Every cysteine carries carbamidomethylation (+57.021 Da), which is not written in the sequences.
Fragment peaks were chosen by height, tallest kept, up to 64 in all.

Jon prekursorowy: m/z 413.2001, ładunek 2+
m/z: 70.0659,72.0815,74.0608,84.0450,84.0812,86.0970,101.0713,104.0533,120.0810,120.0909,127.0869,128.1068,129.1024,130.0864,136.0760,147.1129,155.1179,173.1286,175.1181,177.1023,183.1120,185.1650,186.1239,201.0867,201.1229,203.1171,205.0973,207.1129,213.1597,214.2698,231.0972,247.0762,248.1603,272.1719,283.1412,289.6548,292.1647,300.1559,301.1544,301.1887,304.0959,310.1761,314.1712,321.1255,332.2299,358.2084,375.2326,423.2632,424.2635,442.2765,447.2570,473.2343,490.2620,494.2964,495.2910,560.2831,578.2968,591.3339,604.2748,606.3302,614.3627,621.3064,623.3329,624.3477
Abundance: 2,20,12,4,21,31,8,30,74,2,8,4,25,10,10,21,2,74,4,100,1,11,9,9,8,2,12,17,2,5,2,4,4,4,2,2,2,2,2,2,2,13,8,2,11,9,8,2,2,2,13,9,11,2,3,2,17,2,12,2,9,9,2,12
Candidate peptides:
* GFMDGK[+43.0058]K | 0.90
Modifications: carbamylation on K6; Elemental formula: C35H56N10O11S; Monoisotopic mass: 824.3851 Da; Precursor mass error: +0.7 ppm; Matched intensity: 49%; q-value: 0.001; Protein match: Myosin motor domain-containing protein (DPMN_026642, A0A9D4RDQ0); Protein positions: 632-638
Annotation: [(84.08, "K-NH3 immonium"), (104.05, "M immonium"), (120.08, "F immonium"), (129.10, "y1-H2O+"), (130.09, "y1-NH3+"), (147.11, "y1+"), (177.10, "a2+"), (205.10, "b2+"), (247.08, "MD internal"), (301.19, "y2-NH3+"), (304.10, "MDG internal"), (358.21, "y3-NH3+"), (375.23, "y3+"), (473.23, "y4-NH3+"), (490.26, "y4+"), (604.27, "y5-NH3+"), (621.31, "y5+")]

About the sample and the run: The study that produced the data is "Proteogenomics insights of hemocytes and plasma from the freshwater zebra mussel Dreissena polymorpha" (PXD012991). Source organism: Dreissena polymorpha. The enzyme used for digestion was trypsin. For these measurements the instrument was Q Exactive.